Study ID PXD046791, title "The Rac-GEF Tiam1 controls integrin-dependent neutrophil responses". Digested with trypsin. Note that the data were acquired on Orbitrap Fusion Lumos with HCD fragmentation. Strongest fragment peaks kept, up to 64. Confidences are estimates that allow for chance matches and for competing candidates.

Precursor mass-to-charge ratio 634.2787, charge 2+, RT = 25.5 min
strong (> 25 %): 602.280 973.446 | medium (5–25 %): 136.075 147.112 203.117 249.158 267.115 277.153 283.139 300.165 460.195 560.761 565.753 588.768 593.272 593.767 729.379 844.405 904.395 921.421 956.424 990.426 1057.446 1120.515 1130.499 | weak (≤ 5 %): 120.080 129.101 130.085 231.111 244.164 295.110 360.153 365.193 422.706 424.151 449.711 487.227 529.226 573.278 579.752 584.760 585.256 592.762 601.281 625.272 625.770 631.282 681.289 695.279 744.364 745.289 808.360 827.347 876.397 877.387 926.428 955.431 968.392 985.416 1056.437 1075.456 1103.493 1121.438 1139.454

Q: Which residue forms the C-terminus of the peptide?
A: Lysine (K)

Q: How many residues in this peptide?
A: Length: 9 residues.

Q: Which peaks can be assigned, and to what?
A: y1+ at 147.11, y2+ at 300.17, y3+ at 460.20, y4+ at 573.28, y5+ at 729.38, y5++ at 365.19, y6+ at 844.41, y6++ at 422.71, y7+ at 973.45, y7++ at 487.23, y8+ at 1120.52, y8++ at 560.76, b2+ at 295.11, b3+ at 424.15, b5+ at 695.28, b6+ at 808.36, b7+ at 968.39, b8+ at 1121.44, y1-H2O+ at 129.10, y1-NH3+ at 130.09, y2-NH3+ at 283.14, y7-H2O+ at 955.43, y7-NH3+ at 956.42, y8-NH3+ at 1103.49, b2-CH4SO+ at 231.11, b3-CH4SO+ at 360.15, b5-CH4SO+ at 631.28, b6-CH4SO+ at 744.36, b7-CH4SO+ at 904.40, b8-CH4SO+ at 1057.45, a2+ at 267.12, p-CH4SO++ at 602.28, p-H2O++ at 625.27, p-NH3++ at 625.77, imm F at 120.08

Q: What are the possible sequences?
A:
  M(ox)FEDRLC(cam)H(ox)K [90%]

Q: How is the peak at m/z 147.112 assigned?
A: m/z 147.112 is y1+: the last residue (K), charge 1+.

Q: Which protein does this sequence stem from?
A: Glutathione S-transferase class-mu 26 kDa isozyme (P08515, Schistosoma japonicum), residues 132 to 140.